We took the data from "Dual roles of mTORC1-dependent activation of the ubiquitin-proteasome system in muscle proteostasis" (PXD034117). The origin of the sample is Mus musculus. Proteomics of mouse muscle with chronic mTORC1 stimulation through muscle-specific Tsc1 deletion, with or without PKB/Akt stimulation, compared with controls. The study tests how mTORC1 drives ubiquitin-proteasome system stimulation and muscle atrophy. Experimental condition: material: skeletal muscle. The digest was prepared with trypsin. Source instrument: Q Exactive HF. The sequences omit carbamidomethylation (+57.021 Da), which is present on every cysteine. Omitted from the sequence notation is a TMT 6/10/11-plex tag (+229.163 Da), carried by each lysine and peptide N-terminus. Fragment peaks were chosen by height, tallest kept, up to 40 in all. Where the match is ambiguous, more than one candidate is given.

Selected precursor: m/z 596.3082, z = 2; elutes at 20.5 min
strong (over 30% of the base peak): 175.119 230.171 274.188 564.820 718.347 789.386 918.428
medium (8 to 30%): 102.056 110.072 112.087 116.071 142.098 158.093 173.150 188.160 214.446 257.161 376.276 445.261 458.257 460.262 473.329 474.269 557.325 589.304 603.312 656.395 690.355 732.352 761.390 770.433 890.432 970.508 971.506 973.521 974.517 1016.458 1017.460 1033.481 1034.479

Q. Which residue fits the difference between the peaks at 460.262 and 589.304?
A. The interval measures 129.042 and matches glutamate (E), residue mass 129.043.

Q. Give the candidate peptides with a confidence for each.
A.
  TEEEAEVR: secure

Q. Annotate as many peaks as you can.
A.
- 175.119: y1
- 274.188: y2
- 474.269: y4
- 603.312: y5
- 732.352: y6
- 460.262: b2
- 589.304: b3
- 718.347: b4
- 789.386: b5
- 918.428: b6
- 158.093: y1-17
- 257.161: y2-17
- 690.355: a4
- 761.390: a5
- 890.432: a6
- 102.056: imm(E)
- 112.087: imm(R-17)
- 230.171: tag ion

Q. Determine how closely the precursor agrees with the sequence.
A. Compared with the calculated m/z (596.3064), the error amounts to +3.1 ppm.

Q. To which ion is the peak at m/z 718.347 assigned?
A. The peak at m/z 718.347 comes from b4, that is, the first 4 residues (TEEE), charge 1+.